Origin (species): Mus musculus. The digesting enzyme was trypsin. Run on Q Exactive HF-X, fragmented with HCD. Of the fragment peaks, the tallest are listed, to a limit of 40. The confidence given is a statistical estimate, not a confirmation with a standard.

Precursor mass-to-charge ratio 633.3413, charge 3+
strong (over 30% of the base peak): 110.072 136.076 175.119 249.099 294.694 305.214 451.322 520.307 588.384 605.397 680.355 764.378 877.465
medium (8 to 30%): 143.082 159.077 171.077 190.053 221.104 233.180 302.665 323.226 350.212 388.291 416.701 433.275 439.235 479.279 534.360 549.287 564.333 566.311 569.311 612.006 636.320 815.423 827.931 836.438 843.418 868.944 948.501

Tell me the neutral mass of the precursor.
1897.002 Da, i.e. (m/z − 1.00728) × 3.

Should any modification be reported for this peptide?
Yes. The peptide carries the following: a TMTpro tag on the N-terminus, oxidation on M8 and a TMTpro tag on K11.

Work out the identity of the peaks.
y1 +K[+304.2071] 451.322 | y2 +H 588.384 | y2(2+) 294.694 | b2 +[+304.2071]-ED 549.287 | b3 +S 636.320 | b4 +Q 764.378 | b5 +L 877.465 | b6 +A 948.501 | y3-17(2+) 350.212 | p-64(3+) 612.006 | imm(H) 110.072 | intact tag 305.214

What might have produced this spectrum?
#1 [+304.2071]-EDSQLASM[+15.9949]QHK[+304.2071], 0.99

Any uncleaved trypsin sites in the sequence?
The peptide contains none.